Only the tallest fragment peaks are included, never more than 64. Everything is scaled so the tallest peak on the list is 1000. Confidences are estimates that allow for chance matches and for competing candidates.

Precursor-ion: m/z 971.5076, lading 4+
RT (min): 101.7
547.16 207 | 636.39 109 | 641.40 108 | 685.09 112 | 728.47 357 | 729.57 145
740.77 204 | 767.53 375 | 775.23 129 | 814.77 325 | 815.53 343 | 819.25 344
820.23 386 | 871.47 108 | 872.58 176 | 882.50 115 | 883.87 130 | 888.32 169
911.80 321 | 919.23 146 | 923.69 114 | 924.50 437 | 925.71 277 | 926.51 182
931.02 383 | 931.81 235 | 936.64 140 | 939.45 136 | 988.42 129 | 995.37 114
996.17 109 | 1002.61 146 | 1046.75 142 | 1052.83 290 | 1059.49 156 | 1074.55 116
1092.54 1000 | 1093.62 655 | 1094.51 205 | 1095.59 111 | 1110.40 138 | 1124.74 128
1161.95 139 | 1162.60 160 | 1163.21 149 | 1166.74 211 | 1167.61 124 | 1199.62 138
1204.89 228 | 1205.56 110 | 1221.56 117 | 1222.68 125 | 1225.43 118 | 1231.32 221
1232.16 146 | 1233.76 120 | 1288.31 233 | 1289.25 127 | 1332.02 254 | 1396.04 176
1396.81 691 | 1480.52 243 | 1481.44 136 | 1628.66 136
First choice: R(+10)VEIQMPK(+8)PAEAPTAPSPAQTLENSEPAPVSQLQSR(+10) (confidence 99%)
Modifications: a heavy SILAC label on R1, a heavy SILAC label on K8 and a heavy SILAC label on R36 | Error: +1.9 ppm | Bond coverage: 14 of 35 | Protein: Septin-9 (SEPTIN9, Q9UHD8) | Position in protein: 187-222 | Taxon: Homo sapiens
Fragment ions:
b(5): 636.39
y(5): 641.40
b(12)²⁺: 685.09
y(6): 728.47
y(6) iso1: 729.57
b(21)³⁺: 740.77
b(6): 767.53
b(25)³⁺: 888.32
b(17)²⁺: 911.80
y(8): 924.50
y(9) or b(19)²⁺: 995.37
b(30)³⁺: 1052.83
b(20)²⁺: 1059.49
y(10): 1092.54
y(10) iso1: 1093.62
b(21)²⁺: 1110.40
b(22)²⁺: 1166.74
y(11): 1221.56
b(23)²⁺: 1231.32
b(24)²⁺: 1288.31
b(25)²⁺: 1332.02
b(28)²⁺: 1480.52

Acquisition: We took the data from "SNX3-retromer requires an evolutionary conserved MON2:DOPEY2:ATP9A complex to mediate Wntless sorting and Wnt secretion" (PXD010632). Sample: Homo sapiens. The digest was prepared with trypsin. Setup: LTQ Orbitrap Velos, CID. Low-resolution MS/MS; allow 0.5 m/z on fragment masses.